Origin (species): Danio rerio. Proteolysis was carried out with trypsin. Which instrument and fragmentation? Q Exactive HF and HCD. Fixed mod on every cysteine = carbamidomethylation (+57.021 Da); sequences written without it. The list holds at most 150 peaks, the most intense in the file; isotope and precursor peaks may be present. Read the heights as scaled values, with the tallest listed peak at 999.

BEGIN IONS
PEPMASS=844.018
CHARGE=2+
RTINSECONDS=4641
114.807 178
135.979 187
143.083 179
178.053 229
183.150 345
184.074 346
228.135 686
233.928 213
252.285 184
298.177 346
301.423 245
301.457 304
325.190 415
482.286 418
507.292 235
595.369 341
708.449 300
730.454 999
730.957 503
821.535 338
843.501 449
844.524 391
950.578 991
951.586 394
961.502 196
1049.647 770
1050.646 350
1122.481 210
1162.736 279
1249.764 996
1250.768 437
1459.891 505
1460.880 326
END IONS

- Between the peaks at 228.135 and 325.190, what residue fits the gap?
  The residue mass of proline (P) is 97.053, which matches the gap of 97.055.

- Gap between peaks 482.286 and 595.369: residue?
  Gap: 113.083 | Match: leucine or isoleucine (L/I) | Residue mass: 113.084

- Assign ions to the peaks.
  228.135 b2, 298.177 internal PLS, 325.190 b3, 482.286 y4, 507.292 b5-H2O, 595.369 y5, 708.449 y6, 730.454 y13++, 730.957 y13++ isotope, 821.535 y7, 950.578 y8, 951.586 y8 isotope, 1049.647 y9, 1050.646 y9 isotope, 1162.736 y10, 1249.764 y11, 1250.768 y11 isotope, 1459.891 y13

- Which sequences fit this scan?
  INPLSLVEIILHVAR
Assignment confidence: almost certain, 99%

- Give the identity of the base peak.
  Peak at m/z 730.454, assigned y13++: the last 13 residues (PLSLVEIILHVAR), charge 2+.